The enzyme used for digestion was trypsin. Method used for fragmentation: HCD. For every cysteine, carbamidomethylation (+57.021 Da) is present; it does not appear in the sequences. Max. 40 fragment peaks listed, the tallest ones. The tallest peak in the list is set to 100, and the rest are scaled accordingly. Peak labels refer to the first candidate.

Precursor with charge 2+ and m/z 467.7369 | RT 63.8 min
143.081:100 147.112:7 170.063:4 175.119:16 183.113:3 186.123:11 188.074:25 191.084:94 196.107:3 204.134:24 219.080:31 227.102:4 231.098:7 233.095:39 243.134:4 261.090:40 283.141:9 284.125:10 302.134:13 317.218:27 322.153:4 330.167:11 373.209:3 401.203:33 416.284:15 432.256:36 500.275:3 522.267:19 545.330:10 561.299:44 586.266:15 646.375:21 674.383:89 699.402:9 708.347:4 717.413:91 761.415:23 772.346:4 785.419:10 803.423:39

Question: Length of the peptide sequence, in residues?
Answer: Residue count: 8.

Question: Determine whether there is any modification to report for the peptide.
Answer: None to report.

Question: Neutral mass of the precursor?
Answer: From (m/z − 1.00728) × 2 we get 933.459 Da.

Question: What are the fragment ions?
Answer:
175.12 y1
233.10 a2
261.09 b2
330.17 int(LES)
401.20 int(LESA)
432.26 y4
561.30 y5
674.38 y6
785.42 y7-18
803.42 y7

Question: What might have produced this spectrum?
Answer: MELESAVR
Estimated confidence: 0.99

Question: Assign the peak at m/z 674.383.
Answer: m/z 674.383 is identified as y6, representing the last 6 residues (LESAVR), charge 1+.

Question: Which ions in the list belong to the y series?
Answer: y1, y4, y5, y6 and y7.

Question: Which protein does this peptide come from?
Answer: RNA polymerase sigma-54 factor (AZI86_10355, A0A150WT52, Bdellovibrio bacteriovorus), residues 33 to 40 (other genes whose proteins hold it: 2).